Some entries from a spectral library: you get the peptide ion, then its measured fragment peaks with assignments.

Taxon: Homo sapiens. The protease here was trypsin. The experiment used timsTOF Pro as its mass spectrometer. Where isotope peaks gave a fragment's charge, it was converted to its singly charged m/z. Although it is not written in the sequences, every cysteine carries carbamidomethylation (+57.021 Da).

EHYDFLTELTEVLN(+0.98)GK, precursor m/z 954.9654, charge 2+
416.184|7
420.770|9
430.175|8 b3
432.239|8
433.240|16
527.188|22 b4-H2O
531.314|16 y5
545.200|16 b4
588.979|9
615.327|6
660.360|18 y6
664.631|6
674.257|11 b5-H2O
692.269|22 b5
748.400|7
806.365|9
811.430|6
868.492|9
870.389|10
890.446|9 y15^2+
931.457|6
933.149|7
946.585|7
1003.532|7 y9
1081.550|8
1104.568|11
1107.414|9
1119.205|10
1133.200|11
1136.513|6
1198.602|6
1199.629|8
1213.867|6
1251.572|6
1279.665|8
1289.950|6
1378.650|7
1872.902|11
1890.903|9
1908.927|100 prec
Confidence: highly likely